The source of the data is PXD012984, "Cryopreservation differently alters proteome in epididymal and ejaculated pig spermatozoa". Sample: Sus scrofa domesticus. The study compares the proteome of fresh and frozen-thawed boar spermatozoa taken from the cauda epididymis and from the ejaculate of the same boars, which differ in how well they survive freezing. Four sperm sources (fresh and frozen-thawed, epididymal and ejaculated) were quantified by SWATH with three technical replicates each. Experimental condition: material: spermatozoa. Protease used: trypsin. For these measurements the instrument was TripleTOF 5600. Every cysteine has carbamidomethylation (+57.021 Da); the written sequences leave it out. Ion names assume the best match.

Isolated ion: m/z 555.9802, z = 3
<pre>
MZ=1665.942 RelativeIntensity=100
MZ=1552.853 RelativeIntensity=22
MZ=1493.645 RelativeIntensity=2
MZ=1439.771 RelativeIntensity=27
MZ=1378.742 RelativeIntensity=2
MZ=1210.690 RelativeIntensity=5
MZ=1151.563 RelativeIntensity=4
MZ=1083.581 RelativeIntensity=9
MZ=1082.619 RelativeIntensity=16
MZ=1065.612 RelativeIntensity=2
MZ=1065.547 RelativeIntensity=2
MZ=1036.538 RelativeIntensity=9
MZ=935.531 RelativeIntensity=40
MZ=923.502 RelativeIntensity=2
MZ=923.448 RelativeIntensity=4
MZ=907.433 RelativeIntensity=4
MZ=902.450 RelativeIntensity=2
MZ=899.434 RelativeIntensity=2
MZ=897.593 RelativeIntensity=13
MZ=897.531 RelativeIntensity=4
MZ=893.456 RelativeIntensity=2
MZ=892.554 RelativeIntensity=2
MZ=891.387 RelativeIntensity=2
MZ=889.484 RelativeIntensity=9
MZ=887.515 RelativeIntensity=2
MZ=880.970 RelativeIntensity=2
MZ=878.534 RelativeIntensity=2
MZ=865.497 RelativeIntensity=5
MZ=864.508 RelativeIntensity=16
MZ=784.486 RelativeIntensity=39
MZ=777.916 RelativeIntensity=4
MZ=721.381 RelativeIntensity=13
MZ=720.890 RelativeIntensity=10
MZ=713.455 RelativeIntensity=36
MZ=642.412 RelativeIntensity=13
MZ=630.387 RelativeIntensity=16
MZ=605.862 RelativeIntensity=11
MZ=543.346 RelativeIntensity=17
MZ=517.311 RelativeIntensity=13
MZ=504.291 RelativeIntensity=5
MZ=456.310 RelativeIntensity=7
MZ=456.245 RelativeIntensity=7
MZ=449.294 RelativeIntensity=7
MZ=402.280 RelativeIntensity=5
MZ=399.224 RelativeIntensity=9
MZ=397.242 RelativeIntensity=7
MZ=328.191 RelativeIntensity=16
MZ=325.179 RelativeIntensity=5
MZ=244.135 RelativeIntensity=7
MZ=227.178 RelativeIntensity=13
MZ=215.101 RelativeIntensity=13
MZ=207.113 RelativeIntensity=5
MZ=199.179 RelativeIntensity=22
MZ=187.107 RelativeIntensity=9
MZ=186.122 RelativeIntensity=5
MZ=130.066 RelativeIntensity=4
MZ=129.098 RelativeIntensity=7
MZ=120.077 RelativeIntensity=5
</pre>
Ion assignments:
- y3, 402.280
- y4, 517.311
- y5, 630.387
- y7, 864.508
- y8, 935.531
- y9, 1082.619
- y10, 1210.690
- y10^2+, 605.862
- y12, 1439.771
- y13, 1552.853
- b2, 227.178
- b4, 456.245
- b8, 889.484
- b9, 1036.538
- a2, 199.179
- p, 1665.942
Rank 1: ILNDKFASFIDKVR (0.99)
Modified residues: none; Molecular formula: C77H124N20O21; Theoretical neutral mass: 1664.9250 Da; Precursor error: -3.7 ppm; Cleavages seen: 10 of 13